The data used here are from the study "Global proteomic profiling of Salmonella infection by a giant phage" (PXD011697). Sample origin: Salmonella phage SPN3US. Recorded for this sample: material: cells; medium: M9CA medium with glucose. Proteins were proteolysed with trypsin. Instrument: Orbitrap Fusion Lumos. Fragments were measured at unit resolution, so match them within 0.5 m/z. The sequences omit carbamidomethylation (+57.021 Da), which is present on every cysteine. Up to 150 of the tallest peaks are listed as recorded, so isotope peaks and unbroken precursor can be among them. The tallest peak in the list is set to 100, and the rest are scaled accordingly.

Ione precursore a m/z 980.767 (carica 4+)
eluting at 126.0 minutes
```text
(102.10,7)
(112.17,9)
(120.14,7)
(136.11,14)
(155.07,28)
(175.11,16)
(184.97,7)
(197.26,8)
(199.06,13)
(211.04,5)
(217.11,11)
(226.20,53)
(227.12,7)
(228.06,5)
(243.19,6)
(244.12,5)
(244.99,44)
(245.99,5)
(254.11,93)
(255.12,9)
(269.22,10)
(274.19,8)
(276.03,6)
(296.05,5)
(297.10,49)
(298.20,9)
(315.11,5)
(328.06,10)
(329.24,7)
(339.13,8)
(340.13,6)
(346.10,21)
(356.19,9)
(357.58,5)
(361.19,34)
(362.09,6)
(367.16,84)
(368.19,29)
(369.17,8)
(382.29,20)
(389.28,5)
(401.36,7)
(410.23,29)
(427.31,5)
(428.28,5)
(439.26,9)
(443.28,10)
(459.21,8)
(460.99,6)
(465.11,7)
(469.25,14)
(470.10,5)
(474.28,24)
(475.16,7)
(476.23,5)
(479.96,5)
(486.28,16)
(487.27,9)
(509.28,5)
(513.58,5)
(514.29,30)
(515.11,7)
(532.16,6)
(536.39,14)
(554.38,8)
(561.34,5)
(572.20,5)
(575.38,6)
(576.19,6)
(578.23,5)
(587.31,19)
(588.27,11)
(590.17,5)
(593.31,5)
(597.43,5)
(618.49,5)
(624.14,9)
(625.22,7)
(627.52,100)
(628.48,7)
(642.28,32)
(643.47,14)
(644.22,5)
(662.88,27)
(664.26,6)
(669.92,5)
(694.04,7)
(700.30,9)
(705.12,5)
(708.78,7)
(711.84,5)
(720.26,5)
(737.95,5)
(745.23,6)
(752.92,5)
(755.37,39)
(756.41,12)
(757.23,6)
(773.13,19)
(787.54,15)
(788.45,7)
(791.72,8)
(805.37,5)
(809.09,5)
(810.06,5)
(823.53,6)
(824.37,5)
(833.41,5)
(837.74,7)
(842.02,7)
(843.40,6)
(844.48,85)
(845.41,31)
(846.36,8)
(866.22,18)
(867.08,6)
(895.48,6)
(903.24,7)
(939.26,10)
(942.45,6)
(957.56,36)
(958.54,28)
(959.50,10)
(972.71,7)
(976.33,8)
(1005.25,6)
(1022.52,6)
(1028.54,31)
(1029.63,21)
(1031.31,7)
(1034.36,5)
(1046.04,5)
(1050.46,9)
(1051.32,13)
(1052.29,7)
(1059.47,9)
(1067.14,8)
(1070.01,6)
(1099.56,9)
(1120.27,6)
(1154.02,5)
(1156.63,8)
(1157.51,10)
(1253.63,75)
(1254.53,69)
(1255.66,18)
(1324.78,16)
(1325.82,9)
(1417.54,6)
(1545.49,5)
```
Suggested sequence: (+26.02)-LNLFQLSAHPGIVQEGYDETDEIAPGAALGSLLLSVR [90%]
PTMs: an acetaldehyde adduct on the N-terminus; Monoisotopic mass: 3919.0367 Da; Cleavages seen: 21 of 36; Source protein: Putative major capsid protein (SPN3US_0075, G5DEG8); Species: Salmonella phage; Order not shown by the fragments: L1-N2, S7-H9, P10-Q14, E15-I23
Fragment annotation: 120.14 [imm F], 136.11 [imm Y], 175.11 [y1], 226.20 [a2], 254.11 [b2], 274.19 [y2], 361.19 [y3], 362.09 [y3 iso1], 367.16 [b3], 368.19 [b3 iso1], 474.28 [y4], 475.16 [y4 iso1], 486.28 [a4], 514.29 [b4], 515.11 [b4 iso1], 587.31 [y5], 627.52 [y13^2+], 642.28 [b5], 643.47 [b5 iso1], 662.88 [y14^2+], 700.30 [y6], 755.37 [b6], 756.41 [b6 iso1], 773.13 [b14^2+], 787.54 [y7], 788.45 [y7 iso1], 844.48 [y8], 845.41 [y8 iso1], 895.48 [b8-18], 957.56 [y9], 958.54 [y9 iso1], 1028.54 [y10], 1029.63 [y10 iso1], 1050.46 [b9], 1099.56 [y11], 1156.63 [y12], 1253.63 [y13], 1254.53 [y13 iso1], 1324.78 [y14], 1325.82 [y14 iso1]